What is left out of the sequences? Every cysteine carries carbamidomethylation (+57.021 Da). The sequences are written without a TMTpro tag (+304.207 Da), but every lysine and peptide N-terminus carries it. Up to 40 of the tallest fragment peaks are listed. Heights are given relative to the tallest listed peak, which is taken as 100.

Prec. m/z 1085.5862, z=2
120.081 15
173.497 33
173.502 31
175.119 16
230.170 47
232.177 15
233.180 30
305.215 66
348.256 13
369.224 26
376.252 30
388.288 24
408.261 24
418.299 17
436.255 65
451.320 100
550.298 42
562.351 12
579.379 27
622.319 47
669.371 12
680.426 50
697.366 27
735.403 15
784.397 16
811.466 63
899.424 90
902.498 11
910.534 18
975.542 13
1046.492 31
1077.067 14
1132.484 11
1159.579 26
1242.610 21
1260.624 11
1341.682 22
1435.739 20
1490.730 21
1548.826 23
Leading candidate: MNFSDFLTVMTQK
Estimated confidence: 90%
PTMs: only the fixed ones; Error: +5.5 ppm; Backbone bonds with an ion: 12 of 12; Measured neutral mass: 2169.158 Da; Order not shown by the fragments: none
Assignments: [(120.08, "immonium F"), (305.22, "tag ion"), (408.26, "a1"), (436.26, "b1"), (451.32, "y1"), (550.30, "b2"), (562.35, "y2-NH3"), (579.38, "y2"), (669.37, "a3"), (680.43, "y3"), (697.37, "b3"), (784.40, "b4"), (811.47, "y4"), (899.42, "b5"), (910.53, "y5"), (1046.49, "b6"), (1077.07, "prec-NH3^2+"), (1159.58, "b7"), (1242.61, "b8-H2O"), (1260.62, "b8"), (1341.68, "b9-H2O"), (1490.73, "b10")]

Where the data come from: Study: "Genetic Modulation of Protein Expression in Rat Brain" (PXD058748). The sample was sourced from Rattus norvegicus. Sample conditions: material: whole brain. Digest: trypsin. MS/MS on Orbitrap Fusion, fragmentation by HCD.